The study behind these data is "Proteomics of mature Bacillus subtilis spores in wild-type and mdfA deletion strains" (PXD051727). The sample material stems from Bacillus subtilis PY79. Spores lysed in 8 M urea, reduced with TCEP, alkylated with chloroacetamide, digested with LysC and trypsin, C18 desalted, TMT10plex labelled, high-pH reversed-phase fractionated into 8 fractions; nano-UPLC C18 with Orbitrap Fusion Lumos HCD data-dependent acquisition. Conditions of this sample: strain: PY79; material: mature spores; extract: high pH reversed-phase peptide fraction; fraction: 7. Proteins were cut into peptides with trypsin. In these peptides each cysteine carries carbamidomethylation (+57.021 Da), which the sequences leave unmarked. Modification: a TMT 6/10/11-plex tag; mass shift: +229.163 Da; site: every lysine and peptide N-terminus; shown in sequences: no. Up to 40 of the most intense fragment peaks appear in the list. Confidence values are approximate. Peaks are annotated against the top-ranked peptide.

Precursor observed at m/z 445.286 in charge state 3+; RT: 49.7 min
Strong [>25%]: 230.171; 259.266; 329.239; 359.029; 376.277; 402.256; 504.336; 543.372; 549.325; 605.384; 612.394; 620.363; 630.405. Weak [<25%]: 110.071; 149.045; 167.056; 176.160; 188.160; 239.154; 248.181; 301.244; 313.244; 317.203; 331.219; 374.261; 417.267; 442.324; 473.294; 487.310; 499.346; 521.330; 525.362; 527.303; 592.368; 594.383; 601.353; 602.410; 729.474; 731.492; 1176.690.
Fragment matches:
ion	m/z
y1 +K	376.277
y2 +Q	504.336
y3 +T	605.384
b1 +V	329.239
b2 +L	442.324
b3 +T	543.372
b4 +S	630.405
b5 +V	729.474
y2-NH3	487.310
b3-H2O	525.362
b4-H2O	612.394
a1	301.244
a4	602.410
whole tag	230.171
Best candidate: VLTSVTQK (0.99)
Modifications: only the fixed ones
Formula: C54[13C]8H110N12[15N]2O17
Intensity explained: 50%
Bonds covered: 7 of 7
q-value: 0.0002
Source protein: GTPase HflX (hflX, P94478)
Taxon: Bacillus subtilis